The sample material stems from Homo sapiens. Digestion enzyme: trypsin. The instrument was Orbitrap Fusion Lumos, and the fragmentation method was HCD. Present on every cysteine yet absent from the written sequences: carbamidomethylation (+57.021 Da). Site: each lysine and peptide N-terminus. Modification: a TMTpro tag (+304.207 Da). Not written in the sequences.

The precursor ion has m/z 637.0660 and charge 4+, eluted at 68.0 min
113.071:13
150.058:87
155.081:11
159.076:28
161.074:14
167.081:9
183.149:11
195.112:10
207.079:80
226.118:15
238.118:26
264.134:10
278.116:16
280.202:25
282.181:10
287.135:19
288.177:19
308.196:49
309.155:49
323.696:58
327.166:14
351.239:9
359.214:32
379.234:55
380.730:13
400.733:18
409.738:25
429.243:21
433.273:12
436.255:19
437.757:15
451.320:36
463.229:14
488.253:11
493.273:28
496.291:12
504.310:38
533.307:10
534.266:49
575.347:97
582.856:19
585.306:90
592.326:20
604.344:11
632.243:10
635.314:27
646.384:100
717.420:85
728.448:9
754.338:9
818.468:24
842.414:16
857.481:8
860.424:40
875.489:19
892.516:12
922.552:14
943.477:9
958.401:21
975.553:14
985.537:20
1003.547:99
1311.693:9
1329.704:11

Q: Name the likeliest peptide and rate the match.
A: GAAAAATGQPGTAPAGT(ph)PGAPPLAGM
How sure: fairly confident
Runners-up: GAAAAATGQPGT(ph)APAGTPGAPPLAGM (doubtful)
The doubt is over which residue is modified.

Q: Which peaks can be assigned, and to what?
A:
y1: 150.058
y2: 207.079
y3: 278.116
y5: 488.253
y6: 585.306
b2: 433.273
b3: 504.310
b4: 575.347
b5: 646.384
b6: 717.420
b7: 818.468
b8: 875.489
b9: 1003.547
b13: 1329.704
b8-H2O: 857.481
b9-H2O: 985.537
b13-H2O: 1311.693
a9: 975.553
internal PG: 155.081
internal TG: 159.076
internal PP: 195.112
internal QP: 226.118
internal PLA: 282.181
internal TGQ: 287.135
internal PPL: 308.196
internal PGTA: 327.166
internal APPL: 379.234
internal PPLAG: 436.255
internal PGAPPL: 533.307